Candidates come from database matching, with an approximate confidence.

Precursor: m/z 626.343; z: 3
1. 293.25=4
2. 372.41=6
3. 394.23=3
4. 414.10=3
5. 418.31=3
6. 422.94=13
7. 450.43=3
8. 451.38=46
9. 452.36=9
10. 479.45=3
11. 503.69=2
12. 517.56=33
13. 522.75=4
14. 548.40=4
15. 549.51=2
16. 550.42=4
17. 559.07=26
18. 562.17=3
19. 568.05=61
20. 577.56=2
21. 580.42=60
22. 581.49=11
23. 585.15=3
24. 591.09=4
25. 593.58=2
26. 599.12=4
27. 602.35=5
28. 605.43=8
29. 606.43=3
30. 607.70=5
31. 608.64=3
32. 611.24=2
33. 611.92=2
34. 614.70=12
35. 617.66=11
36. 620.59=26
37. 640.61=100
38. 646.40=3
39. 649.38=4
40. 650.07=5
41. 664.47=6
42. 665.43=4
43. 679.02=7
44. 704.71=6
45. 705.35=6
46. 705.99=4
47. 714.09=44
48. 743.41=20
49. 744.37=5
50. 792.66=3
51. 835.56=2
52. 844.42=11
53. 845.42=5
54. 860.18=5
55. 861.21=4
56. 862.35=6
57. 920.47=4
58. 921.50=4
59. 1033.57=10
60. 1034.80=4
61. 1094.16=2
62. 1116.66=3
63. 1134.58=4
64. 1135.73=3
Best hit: [+304.2071]-LN[+0.9840]DGSQITYEK[+304.2071]
Confidence in the match: 90%
Mods: a TMTpro tag on the N-terminus, deamidation on N2 and a TMTpro tag on K11; Monoisotopic mass: 1876.0075 Da; Intensity explained: 75%; Backbone bonds with an ion: 7 of 10; Protein match: Apoptosis-inducing factor 1, mitochondrial (AIFM1, O95831); Position in protein: 245-255; Protein's organism: Homo sapiens; Precursor neutral mass: 1876.007 Da; Order not shown by the fragments: N2-G4, S5-Q6
Fragment assignments: b1 = 418.31; y4^2 = 422.94; y1 = 451.38; y1 isotope = 452.36; y5^2 = 479.45; b7^2 = 517.56; b8-H2O^2 = 559.07; b8^2 = 568.05; y2 = 580.42; y2 isotope = 581.49; parent-H2O^3 = 620.59; b9-H2O^2 = 640.61; b9^2 = 649.38; b4 = 705.35; b10^2 = 714.09; y3 = 743.41; y3 isotope = 744.37; y4 = 844.42; y4 isotope = 845.42; b6 = 920.47; b7 = 1033.57; b8 = 1134.58; b8 isotope = 1135.73

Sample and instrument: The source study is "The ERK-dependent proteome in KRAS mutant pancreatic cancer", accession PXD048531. Taxon: Homo sapiens. The peptides result from digestion with trypsin. Data were collected with CID fragmentation on Orbitrap Fusion Lumos. The fragment scans are low resolution (about ±0.5 m/z).